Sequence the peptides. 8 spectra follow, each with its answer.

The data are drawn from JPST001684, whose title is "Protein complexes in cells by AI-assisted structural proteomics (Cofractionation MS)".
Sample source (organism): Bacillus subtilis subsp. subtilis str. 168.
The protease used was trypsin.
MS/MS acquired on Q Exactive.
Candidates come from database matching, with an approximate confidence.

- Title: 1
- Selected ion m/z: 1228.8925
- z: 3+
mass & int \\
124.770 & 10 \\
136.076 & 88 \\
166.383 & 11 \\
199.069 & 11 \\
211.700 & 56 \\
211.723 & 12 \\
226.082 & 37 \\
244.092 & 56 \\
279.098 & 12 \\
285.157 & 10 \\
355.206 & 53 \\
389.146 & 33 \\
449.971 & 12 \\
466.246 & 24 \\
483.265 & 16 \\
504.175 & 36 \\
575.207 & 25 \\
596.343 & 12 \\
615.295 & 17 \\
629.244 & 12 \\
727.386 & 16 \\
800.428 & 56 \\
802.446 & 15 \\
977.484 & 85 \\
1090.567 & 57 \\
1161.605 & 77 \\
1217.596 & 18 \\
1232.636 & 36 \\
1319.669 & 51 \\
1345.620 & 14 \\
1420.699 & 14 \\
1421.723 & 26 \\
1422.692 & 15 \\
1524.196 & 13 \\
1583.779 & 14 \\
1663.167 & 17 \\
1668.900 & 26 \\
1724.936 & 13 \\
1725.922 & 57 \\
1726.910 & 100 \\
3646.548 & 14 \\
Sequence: ENYDAYDGFVITHGTDTMAYTSAALSYMLQHAK - fairly high, 90%
Mods: none
Monoisotopic mass: 3683.6548 Da
Measured neutral mass: 3683.656 Da
Order not fixed by the main ion series: E1-N2, Y3-A19, S26-Y27, H31-K33
Fragment ions: imm. Y 136.08 | b2-H2O 226.08 | b2 244.09 | YD internal 279.10 | y3 355.21 | b3-H2O 389.15 | y4 483.27 | b4-H2O 504.18 | b5-H2O 575.21 | y5 596.34 | y6 727.39 | y8 977.48 | y9 1090.57 | y10 1161.61 | y11 1232.64 | y12 1319.67 | y13 1420.70 | y14 1583.78

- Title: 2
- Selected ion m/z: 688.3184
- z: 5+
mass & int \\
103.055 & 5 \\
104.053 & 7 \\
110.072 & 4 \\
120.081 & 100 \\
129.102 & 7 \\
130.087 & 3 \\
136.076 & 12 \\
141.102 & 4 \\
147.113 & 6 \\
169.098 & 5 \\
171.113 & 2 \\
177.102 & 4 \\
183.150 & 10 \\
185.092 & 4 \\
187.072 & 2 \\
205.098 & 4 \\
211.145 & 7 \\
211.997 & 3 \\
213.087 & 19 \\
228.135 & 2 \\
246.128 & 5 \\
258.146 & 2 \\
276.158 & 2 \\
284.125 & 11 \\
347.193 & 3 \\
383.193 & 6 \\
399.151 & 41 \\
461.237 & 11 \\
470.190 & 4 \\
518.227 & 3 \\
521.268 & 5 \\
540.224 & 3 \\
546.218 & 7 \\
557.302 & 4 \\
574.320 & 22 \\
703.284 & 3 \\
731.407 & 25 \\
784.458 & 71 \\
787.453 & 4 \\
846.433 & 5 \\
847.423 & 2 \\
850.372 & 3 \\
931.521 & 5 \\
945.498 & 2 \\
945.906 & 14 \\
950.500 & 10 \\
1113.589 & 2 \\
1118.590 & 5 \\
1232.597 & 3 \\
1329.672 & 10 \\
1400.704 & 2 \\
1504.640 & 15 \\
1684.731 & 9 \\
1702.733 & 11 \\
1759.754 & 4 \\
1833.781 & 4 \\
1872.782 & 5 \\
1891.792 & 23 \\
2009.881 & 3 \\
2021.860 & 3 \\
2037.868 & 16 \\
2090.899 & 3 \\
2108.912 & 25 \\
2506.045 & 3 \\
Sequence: C[+71.0371]VEHYFKHEEMPTMGFAPDADFPIINAEK - fairly high, 90%
Measured neutral mass: 3436.556 Da
Fragment ions: imm. M 104.05 | imm. H 110.07 | imm. F 120.08 | y1-H2O 129.10 | y1-NH3 130.09 | imm. Y 136.08 | AP-CO internal 141.10 | y1 147.11 | AP internal 169.10 | GF-CO internal 177.10 | PI-CO internal 183.15 | PD-CO internal 185.09 | DA internal 187.07 | GF internal 205.10 | PI internal 211.15 | PD internal 213.09 | IN internal 228.14 | a2 246.13 | y2-H2O 258.15 | y2 276.16 | APD internal 284.13 | y3 347.19 | PDAD internal 399.15 | y4 461.24 | b4 540.22 | PDADF internal 546.22 | y5 574.32 | b5 703.28 | y7 784.46 | y8 931.52 | b15 2+ 945.91 | y12 1329.67 | y13 1400.70 | b11 1504.64 | b13-H2O 1684.73 | b13 1702.73 | b14 1833.78 | b15-H2O 1872.78 | a16 2009.88 | b16 2037.87 | b17-H2O 2090.90 | b17 2108.91

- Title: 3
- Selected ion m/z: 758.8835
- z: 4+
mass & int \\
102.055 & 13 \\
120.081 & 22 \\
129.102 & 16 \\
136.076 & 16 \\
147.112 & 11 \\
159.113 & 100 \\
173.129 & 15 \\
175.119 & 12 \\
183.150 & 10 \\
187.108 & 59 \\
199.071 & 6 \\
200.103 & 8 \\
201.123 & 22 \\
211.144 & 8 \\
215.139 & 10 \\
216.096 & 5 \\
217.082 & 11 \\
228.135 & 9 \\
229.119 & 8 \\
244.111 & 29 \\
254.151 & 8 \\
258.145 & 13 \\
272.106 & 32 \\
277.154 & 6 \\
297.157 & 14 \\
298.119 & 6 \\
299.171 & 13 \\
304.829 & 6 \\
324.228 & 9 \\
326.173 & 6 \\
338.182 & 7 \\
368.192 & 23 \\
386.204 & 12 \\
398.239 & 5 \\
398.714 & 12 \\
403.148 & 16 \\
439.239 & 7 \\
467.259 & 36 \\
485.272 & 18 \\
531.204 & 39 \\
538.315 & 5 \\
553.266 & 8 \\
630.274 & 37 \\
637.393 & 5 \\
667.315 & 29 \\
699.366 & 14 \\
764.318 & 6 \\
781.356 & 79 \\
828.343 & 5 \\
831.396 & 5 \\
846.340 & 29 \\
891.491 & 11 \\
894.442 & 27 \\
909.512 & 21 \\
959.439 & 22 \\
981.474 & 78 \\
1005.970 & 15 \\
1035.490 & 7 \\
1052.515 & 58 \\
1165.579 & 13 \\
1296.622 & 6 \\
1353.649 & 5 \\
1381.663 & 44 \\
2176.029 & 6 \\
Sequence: SVAGAVVDPLLPC[+71.0371]MQVSELASLNNNTYR - fairly high, 90%
Measured neutral mass: 3031.505 Da
Fragment ions: imm. E 102.06 | imm. Y 136.08 | a2 159.11 | SL-CO internal 173.13 | y1 175.12 | PL-CO internal 183.15 | b2 187.11 | SE-H2O internal 199.07 | AGA internal 200.10 | SL internal 201.12 | PL internal 211.14 | NT internal 216.10 | SE internal 217.08 | QV internal 228.14 | PC[+71.0371]-CO internal 244.11 | b3 258.15 | PC[+71.0371] internal 272.11 | b4-H2O 297.16 | VAGA internal 299.17 | PLL internal 324.23 | DPL internal 326.17 | y2 338.18 | b5-H2O 368.19 | b5 386.20 | PC[+71.0371]M internal 403.15 | b6-H2O 467.26 | b6 485.27 | PC[+71.0371]MQ internal 531.20 | PC[+71.0371]MQV internal 630.27 | y5 667.32 | b8 699.37 | y6 781.36 | b10-H2O 891.49 | y7 894.44 | y8 981.47 | y17 2+ 1005.97 | y9-NH3 1035.49 | y9 1052.52 | y12 1381.66

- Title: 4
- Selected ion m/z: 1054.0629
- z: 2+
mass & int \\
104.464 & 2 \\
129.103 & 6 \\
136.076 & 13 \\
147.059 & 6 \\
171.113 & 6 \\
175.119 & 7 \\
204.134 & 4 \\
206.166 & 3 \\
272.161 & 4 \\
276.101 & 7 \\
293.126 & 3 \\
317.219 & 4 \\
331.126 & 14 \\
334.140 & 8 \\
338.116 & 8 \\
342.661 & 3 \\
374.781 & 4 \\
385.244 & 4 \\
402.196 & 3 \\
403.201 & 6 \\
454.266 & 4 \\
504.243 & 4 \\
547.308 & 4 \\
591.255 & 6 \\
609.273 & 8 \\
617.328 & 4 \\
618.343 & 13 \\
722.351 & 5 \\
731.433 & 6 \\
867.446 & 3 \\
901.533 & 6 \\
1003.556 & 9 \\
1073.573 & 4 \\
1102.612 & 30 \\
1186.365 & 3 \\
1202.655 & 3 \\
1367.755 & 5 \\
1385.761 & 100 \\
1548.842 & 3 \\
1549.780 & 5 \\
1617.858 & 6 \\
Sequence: IGITC[+71.0371]YPSVGGSGIIATELGK - fairly high, 90%
Measured neutral mass: 2106.111 Da
Fragment ions: y1-H2O 129.10 | imm. Y 136.08 | b2 171.11 | y2 204.13 | GIT internal 272.16 | TC[+71.0371] internal 276.10 | y3 317.22 | C[+71.0371]Y internal 338.12 | b4 385.24 | y5 547.31 | y6 618.34 | b6 722.35 | y7 731.43 | y9 901.53 | y12 1102.61 | y15-H2O 1367.76 | y15 1385.76 | y16 1548.84

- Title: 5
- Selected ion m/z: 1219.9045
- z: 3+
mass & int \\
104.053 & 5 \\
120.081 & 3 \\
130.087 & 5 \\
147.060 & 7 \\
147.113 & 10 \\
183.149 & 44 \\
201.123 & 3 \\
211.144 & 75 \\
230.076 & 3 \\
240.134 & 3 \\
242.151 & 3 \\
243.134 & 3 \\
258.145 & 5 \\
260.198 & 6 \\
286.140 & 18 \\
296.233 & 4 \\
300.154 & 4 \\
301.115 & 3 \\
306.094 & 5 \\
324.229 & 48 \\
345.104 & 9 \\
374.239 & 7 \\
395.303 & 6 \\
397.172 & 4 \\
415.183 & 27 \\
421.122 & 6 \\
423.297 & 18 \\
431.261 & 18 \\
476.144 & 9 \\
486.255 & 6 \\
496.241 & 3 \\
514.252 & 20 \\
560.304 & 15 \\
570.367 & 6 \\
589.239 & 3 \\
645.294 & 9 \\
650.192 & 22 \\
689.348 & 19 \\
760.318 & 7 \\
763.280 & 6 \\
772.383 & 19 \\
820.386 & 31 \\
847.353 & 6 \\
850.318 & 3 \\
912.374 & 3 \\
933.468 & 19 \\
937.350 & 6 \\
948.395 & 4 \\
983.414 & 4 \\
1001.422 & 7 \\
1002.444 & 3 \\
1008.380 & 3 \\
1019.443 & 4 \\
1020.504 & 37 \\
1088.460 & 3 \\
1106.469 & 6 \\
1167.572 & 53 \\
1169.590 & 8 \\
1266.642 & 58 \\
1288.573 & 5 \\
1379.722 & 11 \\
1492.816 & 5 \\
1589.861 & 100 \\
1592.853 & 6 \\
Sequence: DGLEVMDSTASSLC[+71.0371]MDNDIPLIVFSIMEEGNIK - fairly high, 90%
Measured neutral mass: 3656.692 Da
Fragment ions: imm. M 104.05 | imm. F 120.08 | y1-NH3 130.09 | y1 147.11 | IP-CO internal 183.15 | SL internal 201.12 | IP internal 211.14 | DN internal 230.08 | LE internal 243.13 | a3 258.15 | y2 260.20 | b3 286.14 | GLE internal 300.15 | EGN internal 301.12 | C[+71.0371]M internal 306.09 | IPL internal 324.23 | DND internal 345.10 | y3 374.24 | b4-H2O 397.17 | b4 415.18 | C[+71.0371]MD internal 421.12 | PLIV internal 423.30 | y4 431.26 | MDND internal 476.14 | a5 486.26 | b5-H2O 496.24 | b5 514.25 | y5 560.30 | PLIVF internal 570.37 | b6 645.29 | y6 689.35 | b7 760.32 | y7 820.39 | b8 847.35 | y8 933.47 | b9 948.40 | b10-H2O 1001.42 | b10 1019.44 | y9 1020.50 | b11-H2O 1088.46 | b11 1106.47 | y10 1167.57 | y11 1266.64 | b13-H2O 1288.57 | y12 1379.72 | y13 1492.82 | y14 1589.86

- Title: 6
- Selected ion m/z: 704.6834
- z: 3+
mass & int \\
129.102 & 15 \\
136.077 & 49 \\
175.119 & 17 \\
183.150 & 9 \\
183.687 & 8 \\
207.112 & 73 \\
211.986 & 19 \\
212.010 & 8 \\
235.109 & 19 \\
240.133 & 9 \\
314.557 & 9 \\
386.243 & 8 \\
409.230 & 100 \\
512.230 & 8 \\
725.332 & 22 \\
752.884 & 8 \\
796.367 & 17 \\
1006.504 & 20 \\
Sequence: AYEEVEKKEPIANSDPHR - fairly high, 90%
Mods: none
Monoisotopic mass: 2111.0283 Da
Measured neutral mass: 2111.028 Da
Order not fixed by the main ion series: A1-Y2, E3-E9, P10-I11, N13-D15, P16-H17
Fragment ions: imm. Y 136.08 | y1 175.12 | a2 207.11 | b2 235.11 | y3 409.23 | y6 725.33 | y7 796.37 | y9 1006.50

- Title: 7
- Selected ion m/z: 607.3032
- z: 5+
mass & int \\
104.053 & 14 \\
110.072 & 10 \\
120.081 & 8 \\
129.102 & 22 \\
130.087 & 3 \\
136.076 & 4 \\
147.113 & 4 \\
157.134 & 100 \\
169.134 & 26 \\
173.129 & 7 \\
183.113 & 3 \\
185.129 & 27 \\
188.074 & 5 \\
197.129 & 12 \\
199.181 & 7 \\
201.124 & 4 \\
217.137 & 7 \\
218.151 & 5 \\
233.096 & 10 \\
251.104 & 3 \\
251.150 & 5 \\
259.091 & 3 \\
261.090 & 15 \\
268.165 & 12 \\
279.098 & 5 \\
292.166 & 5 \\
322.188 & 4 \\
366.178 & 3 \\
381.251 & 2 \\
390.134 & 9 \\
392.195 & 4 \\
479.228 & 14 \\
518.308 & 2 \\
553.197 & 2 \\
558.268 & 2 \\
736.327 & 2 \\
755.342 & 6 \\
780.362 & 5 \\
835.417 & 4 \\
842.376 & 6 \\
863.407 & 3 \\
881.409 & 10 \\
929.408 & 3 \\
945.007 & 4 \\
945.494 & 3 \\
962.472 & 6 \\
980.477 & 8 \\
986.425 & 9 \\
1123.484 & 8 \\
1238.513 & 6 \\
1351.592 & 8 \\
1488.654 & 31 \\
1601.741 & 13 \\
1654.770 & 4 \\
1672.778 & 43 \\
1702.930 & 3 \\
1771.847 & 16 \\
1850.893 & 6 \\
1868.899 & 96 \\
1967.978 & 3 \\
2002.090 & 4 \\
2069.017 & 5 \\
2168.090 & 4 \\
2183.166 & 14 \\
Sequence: ALMEEYKVTVPVAIHLDHGSSFESC[+71.0371]AK - fairly high, 90%
Measured neutral mass: 3031.480 Da
Fragment ions: imm. M 104.05 | imm. H 110.07 | imm. F 120.08 | y1-H2O 129.10 | y1-NH3 130.09 | imm. Y 136.08 | y1 147.11 | a2 157.13 | VP-CO internal 169.13 | b2 185.13 | VP internal 197.13 | y2-NH3 201.12 | y2 218.15 | ME-CO internal 233.10 | IH internal 251.15 | EE internal 259.09 | ME internal 261.09 | PVA internal 268.17 | YK internal 292.17 | AIH internal 322.19 | HLD internal 366.18 | PVAI internal 381.25 | MEE internal 390.13 | y3 392.20 | y4 479.23 | PVAIH internal 518.31 | MEEY internal 553.20 | y15 3+ 558.27 | y13-NH3 2+ 736.33 | y6 755.34 | y7 842.38 | y8 929.41 | y9 986.43 | y10 1123.48 | y11 1238.51 | y12 1351.59 | y13 1488.65 | y14 1601.74 | y15-H2O 1654.77 | y15 1672.78 | y16 1771.85 | y17-H2O 1850.89 | y17 1868.90 | y18 1967.98 | y19 2069.02 | y20 2168.09

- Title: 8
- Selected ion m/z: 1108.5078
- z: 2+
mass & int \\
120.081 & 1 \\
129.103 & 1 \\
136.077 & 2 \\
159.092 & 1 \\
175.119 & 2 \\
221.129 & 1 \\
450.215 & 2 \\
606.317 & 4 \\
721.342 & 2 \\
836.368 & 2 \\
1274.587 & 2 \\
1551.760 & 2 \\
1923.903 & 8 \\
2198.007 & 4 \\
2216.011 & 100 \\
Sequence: YEGWEFLGAVLDDDRTC[+71.0371]R - fairly high, 90%
Measured neutral mass: 2215.001 Da
Fragment ions: imm. F 120.08 | imm. Y 136.08 | imm. W 159.09 | y1 175.12 | y3 450.22 | y4 606.32 | y5 721.34 | y6 836.37 | y11-NH3 1274.59 | y13 1551.76 | y16 1923.90 | p 2216.01